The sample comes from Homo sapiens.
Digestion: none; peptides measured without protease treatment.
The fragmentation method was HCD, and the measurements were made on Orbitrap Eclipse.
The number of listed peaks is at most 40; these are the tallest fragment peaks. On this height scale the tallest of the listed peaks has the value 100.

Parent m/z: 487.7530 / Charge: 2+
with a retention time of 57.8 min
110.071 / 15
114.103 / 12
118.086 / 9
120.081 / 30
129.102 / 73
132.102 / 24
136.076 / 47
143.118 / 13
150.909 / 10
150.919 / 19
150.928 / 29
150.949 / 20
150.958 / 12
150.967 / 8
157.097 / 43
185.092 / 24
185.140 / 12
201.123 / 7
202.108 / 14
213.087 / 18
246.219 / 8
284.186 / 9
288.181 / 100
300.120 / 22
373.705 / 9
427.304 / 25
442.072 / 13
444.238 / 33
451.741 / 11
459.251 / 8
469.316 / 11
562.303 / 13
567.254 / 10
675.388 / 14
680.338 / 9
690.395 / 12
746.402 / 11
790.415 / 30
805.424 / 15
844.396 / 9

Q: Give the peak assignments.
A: 157.10 (a(2)+) | 444.24 (y(8)++) | 790.42 (y(7)+) | 132.10 (y(1)+) | 185.09 (b(2)+) | 300.12 (b(3)+) | 675.39 (y(6)+) | 562.30 (y(5)+)

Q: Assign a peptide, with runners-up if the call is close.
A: SPDLKMGNL (prob. 0.99)

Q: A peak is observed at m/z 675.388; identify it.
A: Peak m/z 675.388 -> y(6)+: the last 6 residues (LKMGNL), charge 1+.

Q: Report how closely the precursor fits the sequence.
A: m/z calculated: 487.7524. Resulting error: +1.2 ppm.